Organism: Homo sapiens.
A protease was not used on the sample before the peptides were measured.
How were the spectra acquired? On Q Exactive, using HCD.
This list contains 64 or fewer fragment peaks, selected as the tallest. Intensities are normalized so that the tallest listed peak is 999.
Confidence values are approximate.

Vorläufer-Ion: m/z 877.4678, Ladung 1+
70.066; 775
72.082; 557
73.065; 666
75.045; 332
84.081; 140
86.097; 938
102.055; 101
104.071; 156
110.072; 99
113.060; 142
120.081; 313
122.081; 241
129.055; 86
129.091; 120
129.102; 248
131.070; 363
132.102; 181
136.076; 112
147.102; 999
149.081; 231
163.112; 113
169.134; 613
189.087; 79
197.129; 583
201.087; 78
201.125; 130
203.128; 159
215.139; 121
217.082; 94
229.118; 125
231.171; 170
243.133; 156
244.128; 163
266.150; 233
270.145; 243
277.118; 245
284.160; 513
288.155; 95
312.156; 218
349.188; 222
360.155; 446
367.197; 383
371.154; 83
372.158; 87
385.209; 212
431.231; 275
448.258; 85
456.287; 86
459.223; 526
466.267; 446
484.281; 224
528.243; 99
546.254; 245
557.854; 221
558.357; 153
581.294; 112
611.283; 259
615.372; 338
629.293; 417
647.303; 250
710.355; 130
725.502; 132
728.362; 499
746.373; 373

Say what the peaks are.
y1 +L (132.102); y2 +V (231.171); y6 (615.372); b3 +FDP (360.155); b4 +V (459.223); b5 +S (546.254); b6 +T (647.303); b7 +V (746.373); b5-H2O (528.243); b6-H2O (629.293); b7-H2O (728.362); a4 (431.231); int(PVS-H2O) (266.150); int(VST-H2O) (270.145); int(PVS) (284.160); int(VST) (288.155); int(DPV) (312.156); int(PVST) (385.209); immonium P (70.066); immonium V (72.082); immonium L/I (86.097); immonium F (120.081)

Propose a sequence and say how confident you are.
FDPVSTVL
Conf.: 99%